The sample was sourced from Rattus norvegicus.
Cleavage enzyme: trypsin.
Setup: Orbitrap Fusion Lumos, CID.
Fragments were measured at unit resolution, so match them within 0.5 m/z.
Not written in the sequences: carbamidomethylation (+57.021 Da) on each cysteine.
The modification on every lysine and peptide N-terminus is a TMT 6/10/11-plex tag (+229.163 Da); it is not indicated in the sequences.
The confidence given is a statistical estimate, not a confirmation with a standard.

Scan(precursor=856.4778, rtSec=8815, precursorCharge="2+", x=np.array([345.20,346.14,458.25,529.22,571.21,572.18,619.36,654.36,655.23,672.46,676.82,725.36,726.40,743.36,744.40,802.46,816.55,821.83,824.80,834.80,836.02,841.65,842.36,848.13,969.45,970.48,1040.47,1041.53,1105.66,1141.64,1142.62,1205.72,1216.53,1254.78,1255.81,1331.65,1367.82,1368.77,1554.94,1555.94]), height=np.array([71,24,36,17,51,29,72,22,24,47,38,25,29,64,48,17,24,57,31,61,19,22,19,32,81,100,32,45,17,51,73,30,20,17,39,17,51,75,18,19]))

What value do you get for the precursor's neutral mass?
By the relation M = (m/z − 1.00728) × 2, M is 1710.941 Da.

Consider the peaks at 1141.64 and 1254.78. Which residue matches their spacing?
Subtraction gives 113.14, which matches the residue mass of leucine or isoleucine (L/I) (113.08).

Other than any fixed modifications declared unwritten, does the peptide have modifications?
No reportable modification.

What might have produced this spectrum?
DLITAPQGQVDLGR
How sure: 99%
Alternative assignments: none in contention

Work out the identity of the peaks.
y3 or b1 = 345.20 | b2 = 458.25 | b3 or y11++ = 571.21 | b4-H2O = 654.36 | b4 = 672.46 | b5-H2O = 725.36 | y7-H2O or b5-NH3 = 726.40 | b5 = 743.36 | y7 = 744.40 | y9 = 969.45 | y10 = 1040.47 | y11 = 1141.64 | y12 = 1254.78 | y13 = 1367.82

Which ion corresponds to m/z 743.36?
The identity of the m/z 743.36 peak is b5: the first 5 residues (DLITA), charge 1+.

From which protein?
Farnesyl pyrophosphate synthase (Fdps, P05369), residues 174 to 187 (other genes whose proteins hold it: 1).

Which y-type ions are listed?
y7, y9, y10, y11, y12 and y13.

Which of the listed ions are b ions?
b2, b4 and b5.